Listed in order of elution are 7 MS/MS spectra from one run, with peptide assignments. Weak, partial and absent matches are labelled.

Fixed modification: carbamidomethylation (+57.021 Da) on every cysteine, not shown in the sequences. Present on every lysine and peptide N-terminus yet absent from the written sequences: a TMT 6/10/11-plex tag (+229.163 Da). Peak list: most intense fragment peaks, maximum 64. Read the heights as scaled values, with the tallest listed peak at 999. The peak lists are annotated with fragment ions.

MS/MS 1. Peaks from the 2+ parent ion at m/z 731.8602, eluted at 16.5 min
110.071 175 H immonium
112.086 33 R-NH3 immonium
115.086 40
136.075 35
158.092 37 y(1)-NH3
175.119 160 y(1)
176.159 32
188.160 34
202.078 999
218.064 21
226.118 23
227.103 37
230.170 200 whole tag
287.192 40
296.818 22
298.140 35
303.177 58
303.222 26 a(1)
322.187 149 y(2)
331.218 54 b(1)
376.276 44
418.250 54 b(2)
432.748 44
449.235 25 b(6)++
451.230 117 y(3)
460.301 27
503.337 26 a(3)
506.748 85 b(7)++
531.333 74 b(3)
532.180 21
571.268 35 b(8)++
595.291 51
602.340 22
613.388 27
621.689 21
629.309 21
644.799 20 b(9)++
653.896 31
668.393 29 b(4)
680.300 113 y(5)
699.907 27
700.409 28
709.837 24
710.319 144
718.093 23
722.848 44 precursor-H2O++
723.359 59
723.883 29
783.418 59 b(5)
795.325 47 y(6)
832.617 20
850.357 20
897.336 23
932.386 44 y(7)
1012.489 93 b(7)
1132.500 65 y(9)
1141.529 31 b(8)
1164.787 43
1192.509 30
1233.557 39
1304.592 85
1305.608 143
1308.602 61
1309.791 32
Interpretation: TSLHDNDEFR
Confidence: 99%
Formula: C59[13C]4H96N17[15N]O22
Calculated mass: 1461.7051 Da
Mass error: +0.5 ppm
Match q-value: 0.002
Residues the ladder does not order: none

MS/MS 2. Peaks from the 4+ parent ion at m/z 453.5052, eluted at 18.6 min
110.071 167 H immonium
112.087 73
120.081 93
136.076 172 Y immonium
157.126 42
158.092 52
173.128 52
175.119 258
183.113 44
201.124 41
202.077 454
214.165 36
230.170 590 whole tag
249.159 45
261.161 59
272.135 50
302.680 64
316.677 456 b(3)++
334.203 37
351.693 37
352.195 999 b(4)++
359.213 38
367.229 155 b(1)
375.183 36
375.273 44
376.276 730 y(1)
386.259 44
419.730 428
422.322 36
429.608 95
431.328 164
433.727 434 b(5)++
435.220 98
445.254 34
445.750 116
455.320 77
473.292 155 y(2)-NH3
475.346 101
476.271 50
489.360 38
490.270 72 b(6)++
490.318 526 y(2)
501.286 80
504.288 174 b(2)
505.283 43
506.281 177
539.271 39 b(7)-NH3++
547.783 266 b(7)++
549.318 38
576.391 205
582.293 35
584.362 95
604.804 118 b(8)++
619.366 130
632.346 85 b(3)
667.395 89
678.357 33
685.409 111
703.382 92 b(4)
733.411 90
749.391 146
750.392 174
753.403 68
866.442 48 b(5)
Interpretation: HHQAYIDNLNK
Confidence: 99%
Formula: C75[13C]8H129N21[15N]2O22
Calculated mass: 1809.9892 Da
Mass error: +1.4 ppm
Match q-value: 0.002
Residues the ladder does not order: none

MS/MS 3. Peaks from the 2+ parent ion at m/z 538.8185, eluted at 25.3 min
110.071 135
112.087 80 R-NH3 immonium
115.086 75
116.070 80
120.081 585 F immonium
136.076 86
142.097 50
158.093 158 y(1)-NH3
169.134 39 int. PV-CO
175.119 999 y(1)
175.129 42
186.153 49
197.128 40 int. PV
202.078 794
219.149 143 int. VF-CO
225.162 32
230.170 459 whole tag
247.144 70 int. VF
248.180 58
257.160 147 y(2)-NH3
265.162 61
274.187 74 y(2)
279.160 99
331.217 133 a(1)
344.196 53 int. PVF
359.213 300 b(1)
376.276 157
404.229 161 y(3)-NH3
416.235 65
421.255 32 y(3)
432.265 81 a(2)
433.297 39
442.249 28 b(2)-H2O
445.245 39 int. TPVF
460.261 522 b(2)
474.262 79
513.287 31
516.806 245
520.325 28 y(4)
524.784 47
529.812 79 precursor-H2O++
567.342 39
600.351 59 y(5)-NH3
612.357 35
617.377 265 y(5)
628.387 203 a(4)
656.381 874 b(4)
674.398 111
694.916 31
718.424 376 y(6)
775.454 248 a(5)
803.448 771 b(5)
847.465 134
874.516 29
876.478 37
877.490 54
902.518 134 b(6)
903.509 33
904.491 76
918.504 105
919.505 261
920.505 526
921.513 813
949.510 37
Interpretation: ETPVFVR
Confidence: 99%
Formula: C47[13C]4H82N11[15N]O13
Calculated mass: 1075.6229 Da
Mass error: -0.4 ppm
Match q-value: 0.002
Residues the ladder does not order: none

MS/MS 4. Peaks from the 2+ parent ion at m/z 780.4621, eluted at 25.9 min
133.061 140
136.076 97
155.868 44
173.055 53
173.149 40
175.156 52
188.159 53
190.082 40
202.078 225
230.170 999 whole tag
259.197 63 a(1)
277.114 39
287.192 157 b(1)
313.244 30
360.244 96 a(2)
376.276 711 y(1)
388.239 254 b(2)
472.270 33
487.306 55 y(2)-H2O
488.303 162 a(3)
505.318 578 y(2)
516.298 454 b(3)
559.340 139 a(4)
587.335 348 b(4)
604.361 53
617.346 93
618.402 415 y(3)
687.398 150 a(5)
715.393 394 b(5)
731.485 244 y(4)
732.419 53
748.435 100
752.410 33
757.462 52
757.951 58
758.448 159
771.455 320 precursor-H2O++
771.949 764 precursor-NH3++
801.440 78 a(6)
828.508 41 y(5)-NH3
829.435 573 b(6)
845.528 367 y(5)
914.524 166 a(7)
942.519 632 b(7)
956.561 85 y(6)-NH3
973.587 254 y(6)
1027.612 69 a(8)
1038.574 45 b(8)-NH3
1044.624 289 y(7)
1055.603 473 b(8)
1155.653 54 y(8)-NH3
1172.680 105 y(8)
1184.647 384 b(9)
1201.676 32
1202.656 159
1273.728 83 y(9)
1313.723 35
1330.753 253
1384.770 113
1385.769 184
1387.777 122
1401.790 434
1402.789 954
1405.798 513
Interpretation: GTQAQNLIEK
Confidence: 99%
Formula: C62[13C]8H120N16[15N]2O21
Calculated mass: 1558.9085 Da
Mass error: +0.8 ppm
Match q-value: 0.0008
Residues the ladder does not order: none

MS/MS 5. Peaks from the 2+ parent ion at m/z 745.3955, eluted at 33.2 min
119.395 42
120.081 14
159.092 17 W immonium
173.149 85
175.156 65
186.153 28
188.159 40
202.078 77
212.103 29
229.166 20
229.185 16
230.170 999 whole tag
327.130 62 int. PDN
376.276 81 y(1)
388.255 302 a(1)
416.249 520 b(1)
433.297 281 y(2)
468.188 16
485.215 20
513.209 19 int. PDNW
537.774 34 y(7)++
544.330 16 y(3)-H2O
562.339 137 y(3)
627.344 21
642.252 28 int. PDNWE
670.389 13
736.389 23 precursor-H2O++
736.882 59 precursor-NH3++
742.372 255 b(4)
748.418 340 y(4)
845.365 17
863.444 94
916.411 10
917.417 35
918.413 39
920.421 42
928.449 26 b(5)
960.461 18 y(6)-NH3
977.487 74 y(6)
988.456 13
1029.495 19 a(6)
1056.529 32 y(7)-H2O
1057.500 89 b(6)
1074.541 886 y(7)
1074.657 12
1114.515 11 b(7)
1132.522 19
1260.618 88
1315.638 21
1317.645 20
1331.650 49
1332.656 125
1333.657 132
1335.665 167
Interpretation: WPDNWEGK
Confidence: 65%
Other possibilities: WPNDWEGK 35%
These differ by one swap of neighbours.

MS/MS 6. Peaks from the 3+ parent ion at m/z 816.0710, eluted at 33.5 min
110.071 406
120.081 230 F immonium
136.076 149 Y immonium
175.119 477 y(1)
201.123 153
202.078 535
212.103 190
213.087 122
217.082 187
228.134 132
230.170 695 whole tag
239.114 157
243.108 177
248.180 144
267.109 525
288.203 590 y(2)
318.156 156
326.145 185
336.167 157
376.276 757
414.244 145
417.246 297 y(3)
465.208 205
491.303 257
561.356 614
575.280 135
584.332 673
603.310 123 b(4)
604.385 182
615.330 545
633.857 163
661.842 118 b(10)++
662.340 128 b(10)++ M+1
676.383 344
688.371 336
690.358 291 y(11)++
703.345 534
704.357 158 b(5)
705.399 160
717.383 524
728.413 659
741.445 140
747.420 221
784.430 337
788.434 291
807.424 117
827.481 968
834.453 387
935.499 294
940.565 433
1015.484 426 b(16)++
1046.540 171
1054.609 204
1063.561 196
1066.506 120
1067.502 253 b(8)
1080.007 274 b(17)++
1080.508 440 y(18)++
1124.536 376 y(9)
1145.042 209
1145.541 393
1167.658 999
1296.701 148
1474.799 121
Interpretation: GQGMTFSEVRPYQFGDEIR
Confidence: 90%
Formula: C105[13C]4H165N28[15N]O33S
Calculated mass: 2445.1950 Da
Mass error: -1.6 ppm
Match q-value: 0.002
Residues the ladder does not order: Q2-M4, F6-E8, V9-R10, P11-D16

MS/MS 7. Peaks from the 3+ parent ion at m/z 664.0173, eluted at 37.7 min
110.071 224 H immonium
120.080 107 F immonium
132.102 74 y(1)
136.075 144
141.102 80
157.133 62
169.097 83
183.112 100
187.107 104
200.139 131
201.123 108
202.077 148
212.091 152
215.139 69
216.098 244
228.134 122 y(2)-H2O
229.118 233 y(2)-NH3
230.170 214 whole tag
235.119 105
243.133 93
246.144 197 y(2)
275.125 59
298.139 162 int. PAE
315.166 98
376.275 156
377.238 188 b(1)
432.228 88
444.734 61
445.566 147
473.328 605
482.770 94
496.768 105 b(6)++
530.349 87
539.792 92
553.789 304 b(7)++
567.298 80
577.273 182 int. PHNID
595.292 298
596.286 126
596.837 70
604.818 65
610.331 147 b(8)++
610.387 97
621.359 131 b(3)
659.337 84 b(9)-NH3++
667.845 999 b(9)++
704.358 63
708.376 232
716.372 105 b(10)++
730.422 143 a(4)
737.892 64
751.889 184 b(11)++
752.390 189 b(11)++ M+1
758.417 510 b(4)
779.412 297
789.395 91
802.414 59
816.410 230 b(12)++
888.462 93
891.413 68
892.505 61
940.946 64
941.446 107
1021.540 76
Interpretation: FPFHPHNIDPAEINI
Confidence: 99%
Formula: C91[13C]4H137N22[15N]O24
Calculated mass: 1989.0311 Da
Mass error: -0.5 ppm
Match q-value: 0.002
Residues the ladder does not order: P2-F3, P5-H6

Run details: Sample species: Chryseobacterium sp. P567. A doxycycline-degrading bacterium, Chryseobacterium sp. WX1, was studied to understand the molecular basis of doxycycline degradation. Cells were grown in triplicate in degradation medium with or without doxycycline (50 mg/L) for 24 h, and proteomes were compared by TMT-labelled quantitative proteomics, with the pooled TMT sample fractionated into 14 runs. Sample conditions: strain: WX1; material: cells; time: 24 h; medium: doxycycline degradation medium. The proteins had been digested by trypsin. Note that the data were acquired on Orbitrap Exploris 480 with HCD fragmentation.